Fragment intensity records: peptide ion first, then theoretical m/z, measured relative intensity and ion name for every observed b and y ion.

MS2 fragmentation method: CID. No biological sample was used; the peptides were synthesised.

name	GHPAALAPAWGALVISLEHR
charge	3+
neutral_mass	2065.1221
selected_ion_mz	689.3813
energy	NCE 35
mz	INTENSITY %	Annotation
936.528	100	y18++
852.483	8	y16++
724.904	6	y13++
816.965	6	y15++
760.423	5	y14++
853.489	5	y7
754.421	4	y6
641.337	4	y5
656.862	4	b14++
888.002	3	y17++
607.327	3	b13++
618.336	2	b7
550.785	2	b12++
547.299	2	b6
554.305	2	y4
1448.801	2	y13
195.088	2	b2
946.513	1	b19++
434.215	1	b5
441.220	1	y3
756.920	1	b16++
312.178	1	y2
1094.632	1	y10
515.267	1	b11++
966.573	1	y8
1100.564	1	b12
786.426	1	b9
713.404	1	b15++
363.178	1	b4
427.248	1	y7++
1037.610	1	y9
877.983	1	b18++
483.790	1	y8++
1213.648	1	b13
1280.711	1	y11
813.462	1	b17++
519.309	1	y9++
377.714	1	y6++
1519.838	1	y14
292.140	1	b3
972.505	1	b10
486.756	1	b10++
274.153	1	b6++
1312.716	1	b14
676.378	1	y12++
1029.526	1	b11
358.198	1	b8++
321.172	1	y5++
1425.800	1	b15
393.716	1	b9++
1351.748	1	y12
309.672	1	b7++
221.114	1	y3++

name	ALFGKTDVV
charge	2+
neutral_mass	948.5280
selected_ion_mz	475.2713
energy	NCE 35
mz	INTENSITY %	Annotation
765.414	100	y7
832.456	69	b8
416.732	34	b8++
383.211	34	y7++
185.128	33	b2
618.346	29	y6
618.361	29	b6
332.182	11	y3
332.197	11	b3
733.388	8	b7
439.753	5	y8++
217.155	4	y2
433.229	2	y4
517.313	2	b5
561.324	2	y5
389.218	2	b4
259.160	1	b5++
367.198	1	b7++
878.498	1	y8
281.166	1	y5++

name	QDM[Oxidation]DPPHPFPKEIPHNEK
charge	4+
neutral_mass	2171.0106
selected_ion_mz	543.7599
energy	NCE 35
mz	INTENSITY %	Annotation
523.944	100	y13+++
491.593	68	y12+++
506.155	55	b4
624.310	32	y5
668.356	30	y11++
594.637	28	y15+++
594.947	28	b15+++
527.257	16	y4
445.907	15	y11+++
312.659	15	y5++
369.201	9	y6++
681.991	9	y17+++
737.394	8	y6
675.976	7	b17+++
736.886	7	y12++
785.412	6	y13++
433.722	5	y7++
700.261	5	b6
332.182	4	y8+++
653.798	4	b11++
479.215	4	b12+++
833.939	4	y14++
419.163	4	b7++
643.649	4	y16+++
866.437	3	y7
390.198	3	y3
244.093	3	b2
413.556	2	y10+++
619.830	2	y10++
436.201	2	b11+++
467.690	2	b8++
364.533	2	y9+++
391.128	2	b3
774.861	2	b13++
276.155	2	y2
264.132	2	y4++
837.320	2	b7
289.484	1	y7+++
1091.584	1	y9
891.452	1	y15++
891.917	1	b15++
718.319	1	b12++
823.388	1	b14++
549.261	1	b14+++
603.208	1	b5
948.939	1	b16++
546.296	1	y9++
1335.706	1	y11
1238.653	1	y10
994.532	1	y8

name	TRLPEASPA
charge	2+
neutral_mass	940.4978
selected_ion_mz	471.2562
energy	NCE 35
mz	INTENSITY %	Annotation
755.405	100	b7
187.108	58	y2
668.373	16	b6
274.140	12	y3
426.732	10	b8++
371.240	5	b3
684.356	5	y7
571.272	4	y6
597.336	4	b5
258.156	3	b2
378.206	3	b7++
345.177	2	y4
299.171	1	b5++
334.690	1	b6++
420.732	1	y8++
468.293	1	b4
840.457	1	y8

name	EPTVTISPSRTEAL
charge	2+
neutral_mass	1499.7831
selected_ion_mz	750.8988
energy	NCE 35
mz	INTENSITY %	Annotation
860.447	100	y8
773.415	63	y7
1074.579	41	y10
973.531	26	y9
676.362	18	y6
685.352	13	b13++
641.350	10	b6
686.378	10	y13++
728.383	7	b7
649.833	5	b12++
589.330	3	y5
528.266	3	b5
587.327	2	y11++
427.219	2	b4
1173.647	2	y11
433.229	2	y4
1068.568	2	b10
1298.659	2	b12
637.851	1	y12++
585.312	1	b11++
430.727	1	y8++
1274.695	1	y12
1169.616	1	b11
332.182	1	y3
328.150	1	b3
537.793	1	y10++
387.211	1	y7++
487.269	1	y9++
1369.696	1	b13
1371.748	1	y13
825.435	1	b8
912.467	1	b9
227.103	1	b2

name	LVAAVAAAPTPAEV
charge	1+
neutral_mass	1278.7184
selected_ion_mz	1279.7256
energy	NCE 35
mz	INTENSITY %	Annotation
613.319	100	y6
667.414	81	b8
684.356	62	y7
865.514	42	b10
1162.647	39	b13
596.377	25	b7
415.219	20	y4
826.430	19	y9
755.393	17	y8
1033.604	17	b12
925.499	6	y10
1067.573	6	y12
525.340	5	b6
996.536	4	y11
764.466	4	b9
962.567	4	b11
454.302	2	b5
516.266	1	y5
1166.642	1	y13

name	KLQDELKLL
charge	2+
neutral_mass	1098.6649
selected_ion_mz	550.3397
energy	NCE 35
mz	INTENSITY %	Annotation
484.792	100	b8++
485.272	27	b4
855.493	19	b7
245.186	12	y2
727.398	10	b6
428.250	9	b7++
486.292	9	y8++
486.365	9	y4
730.435	6	y6
968.578	6	b8
429.750	5	y7++
373.281	5	y3
858.493	5	y7
242.186	4	b2
971.577	4	y8
615.408	3	y5
614.314	3	b5
243.140	2	b4++
370.245	1	b3
308.207	1	y5++
364.203	1	b6++